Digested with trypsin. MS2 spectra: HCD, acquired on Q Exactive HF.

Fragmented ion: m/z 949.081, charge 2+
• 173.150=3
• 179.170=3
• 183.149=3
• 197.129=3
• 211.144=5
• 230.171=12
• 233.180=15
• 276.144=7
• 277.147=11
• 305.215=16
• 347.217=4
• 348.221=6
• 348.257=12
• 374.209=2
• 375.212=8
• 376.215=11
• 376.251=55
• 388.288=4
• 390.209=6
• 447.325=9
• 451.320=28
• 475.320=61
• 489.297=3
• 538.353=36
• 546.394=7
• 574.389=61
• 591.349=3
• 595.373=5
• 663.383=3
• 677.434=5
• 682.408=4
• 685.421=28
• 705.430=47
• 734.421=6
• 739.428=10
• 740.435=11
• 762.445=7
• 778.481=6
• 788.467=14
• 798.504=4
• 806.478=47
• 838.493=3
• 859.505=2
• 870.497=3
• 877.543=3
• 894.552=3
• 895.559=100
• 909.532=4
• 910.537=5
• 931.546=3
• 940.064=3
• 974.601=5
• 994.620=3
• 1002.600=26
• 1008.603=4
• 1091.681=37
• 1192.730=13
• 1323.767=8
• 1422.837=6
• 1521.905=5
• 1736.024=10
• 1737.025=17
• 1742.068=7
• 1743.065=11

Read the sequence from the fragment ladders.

The precursor at m/z 949.081, charge 2+, has a neutral mass of 1896.147 Da.

y ladder as read from the C-terminus, with water plus a proton (19.018) as the base:
y1 451.320: +432.302 = K(+304.21)
y2 538.353: +87.033 = S
y3 685.421: +147.068 = F
y4 798.504: +113.083 = L/I
y5 895.559: +97.055 = P
y6 994.620: +99.061 = V
y7 1091.681: +97.061 = P
y8 1192.730: +101.049 = T
y9 1323.767: +131.037 = M
y10 1422.837: +99.070 = V
y11 1521.905: +99.068 = V
Step from the last y ion to MH+: 375.25 = A with the terminal +304.21

From a start of one proton (1.007), the b ions read from the N-terminal end:
b1 376.251: +375.244 = A with the terminal +304.21
b2 475.320: +99.069 = V
b3 574.389: +99.069 = V
b4 705.430: +131.041 = M
b5 806.478: +101.048 = T
b7 1002.600: +196.122 = a gap that may be P + V (this step gives no order)

Assigned peptide [+304.2071]-AVVMTPVPLFSK[+304.2071], theoretical mass 1896.140 Da. The masses do not tell L from I, so that choice is not read from the ladders.

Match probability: 0.99
Matched peaks:
mz,ion
183.149,int. PL-CO
197.129,int. PV
211.144,int. PL
305.215,cleaved tag
348.257,a(1)
376.251,b(1)
447.325,a(2)
451.320,y(1)
475.320,b(2)
538.353,y(2)
546.394,a(3)
574.389,b(3)
677.434,a(4)
685.421,y(3)
705.430,b(4)
778.481,a(5)
788.467,b(5)-H2O
798.504,y(4)
806.478,b(5)
877.543,y(5)-H2O
895.559,y(5)
974.601,a(7)
994.620,y(6)
1002.600,b(7)
1091.681,y(7)
1192.730,y(8)
1323.767,y(9)
1422.837,y(10)
1521.905,y(11)